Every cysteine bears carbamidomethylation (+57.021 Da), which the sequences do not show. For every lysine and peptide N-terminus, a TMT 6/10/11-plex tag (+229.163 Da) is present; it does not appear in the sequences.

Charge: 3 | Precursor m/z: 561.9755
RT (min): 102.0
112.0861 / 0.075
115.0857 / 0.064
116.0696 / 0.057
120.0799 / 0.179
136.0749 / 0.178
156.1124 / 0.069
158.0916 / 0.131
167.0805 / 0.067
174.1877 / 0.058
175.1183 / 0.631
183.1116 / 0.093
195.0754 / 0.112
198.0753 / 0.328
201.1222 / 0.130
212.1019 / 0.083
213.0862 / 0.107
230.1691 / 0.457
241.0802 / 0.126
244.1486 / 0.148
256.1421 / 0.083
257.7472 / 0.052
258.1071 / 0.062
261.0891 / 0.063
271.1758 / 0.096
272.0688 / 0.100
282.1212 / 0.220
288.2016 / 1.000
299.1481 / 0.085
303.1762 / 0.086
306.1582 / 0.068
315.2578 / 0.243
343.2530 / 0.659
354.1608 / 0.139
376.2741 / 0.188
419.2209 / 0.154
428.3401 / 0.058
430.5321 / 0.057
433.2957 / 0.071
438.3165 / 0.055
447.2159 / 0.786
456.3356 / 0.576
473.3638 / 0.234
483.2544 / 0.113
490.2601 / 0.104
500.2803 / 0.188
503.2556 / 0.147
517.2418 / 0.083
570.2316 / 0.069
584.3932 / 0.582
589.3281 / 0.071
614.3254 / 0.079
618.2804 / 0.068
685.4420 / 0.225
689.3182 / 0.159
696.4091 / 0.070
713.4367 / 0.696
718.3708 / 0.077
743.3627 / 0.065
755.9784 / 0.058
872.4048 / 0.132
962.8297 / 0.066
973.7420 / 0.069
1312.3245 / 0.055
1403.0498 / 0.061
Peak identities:
175.12: y1
288.20: y2
500.28: y4
614.33: y5
743.36: y6
872.40: y7
343.25: b1
456.34: b2
584.39: b3
713.44: b4
158.09: y1-NH3
271.18: y2-NH3
483.25: y4-NH3
299.15: y5-NH3^2
696.41: b4-NH3
315.26: a1
428.34: a2
685.44: a4
212.10: internal NP
213.09: internal PD
258.11: internal QE
112.09: imm R-NH3
230.17: intact tag
Ranked matches:
- IIQEVEENPDLR	almost certain
Modified residues: only the fixed ones; Molecular formula: C70[13C]4H123N18[15N]O25; Mass error: +0.3 ppm; Intensity explained: 56%; Protein match: Major centromere autoantigen B (CENPB, P07199); Protein positions: 16-27; Organism: Homo sapiens; Stretches of unproven order: P9-D10

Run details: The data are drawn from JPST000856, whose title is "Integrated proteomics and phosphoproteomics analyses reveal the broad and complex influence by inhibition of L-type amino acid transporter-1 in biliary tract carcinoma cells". Material from Homo sapiens was analysed. Sample conditions: strain: KKU-213; material: biliary tract cancer cells; extract: whole proteome. Proteins were cut into peptides with trypsin. The spectra were recorded on Q Exactive.